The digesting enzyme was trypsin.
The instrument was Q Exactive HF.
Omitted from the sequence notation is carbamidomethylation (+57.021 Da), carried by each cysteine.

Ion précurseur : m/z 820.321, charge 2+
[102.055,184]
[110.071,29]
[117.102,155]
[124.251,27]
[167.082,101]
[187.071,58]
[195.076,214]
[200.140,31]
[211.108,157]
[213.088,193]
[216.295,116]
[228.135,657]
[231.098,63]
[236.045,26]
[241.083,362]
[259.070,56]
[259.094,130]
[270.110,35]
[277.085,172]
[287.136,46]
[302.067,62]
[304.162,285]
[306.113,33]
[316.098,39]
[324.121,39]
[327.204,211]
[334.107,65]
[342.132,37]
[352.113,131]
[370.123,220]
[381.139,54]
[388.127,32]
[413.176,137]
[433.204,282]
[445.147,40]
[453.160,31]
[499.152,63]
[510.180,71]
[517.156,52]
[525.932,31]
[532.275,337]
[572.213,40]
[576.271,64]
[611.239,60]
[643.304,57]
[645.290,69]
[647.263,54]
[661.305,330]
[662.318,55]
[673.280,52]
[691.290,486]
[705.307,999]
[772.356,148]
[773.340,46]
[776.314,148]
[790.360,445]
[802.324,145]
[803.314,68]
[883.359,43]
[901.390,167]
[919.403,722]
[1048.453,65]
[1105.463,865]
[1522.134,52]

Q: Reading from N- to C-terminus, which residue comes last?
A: E (glutamate).

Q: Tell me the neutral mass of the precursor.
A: 1638.627 Da, i.e. (m/z − 1.00728) × 2.

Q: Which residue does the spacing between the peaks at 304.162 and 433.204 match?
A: They sit 129.042 apart, and that matches glutamate (E) (residue mass 129.043).

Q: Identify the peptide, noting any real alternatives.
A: EEEM[Oxidation]GEEEEVERE - 99%

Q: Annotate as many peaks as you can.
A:
m/z 102.055: a1
m/z 187.071: int GE
m/z 231.098: a2
m/z 241.083: b2-H2O
m/z 259.094: b2
m/z 277.085: int EM[Oxidation]
m/z 287.136: y2-NH3
m/z 304.162: y2
m/z 316.098: int EM[Oxidation]G-H2O
m/z 334.107: int EM[Oxidation]G
m/z 370.123: b3-H2O
m/z 433.204: y3
m/z 517.156: b4-H2O
m/z 532.275: y4
m/z 643.304: y5-H2O
m/z 772.356: y6-H2O
m/z 773.340: y6-NH3
m/z 790.360: y6
m/z 901.390: y7-H2O
m/z 919.403: y7
m/z 1048.453: y8
m/z 1105.463: y9

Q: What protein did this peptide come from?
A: Chromodomain-helicase-DNA-binding protein 4 (Chd4, Q6PDQ2), residues 1282 to 1294.

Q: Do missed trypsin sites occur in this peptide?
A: Yes; the enzyme missed 1, after R12.

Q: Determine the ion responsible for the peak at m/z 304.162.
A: The peak at m/z 304.162 comes from y2, that is, the last 2 residues (RE), charge 1+.

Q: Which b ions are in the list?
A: b2.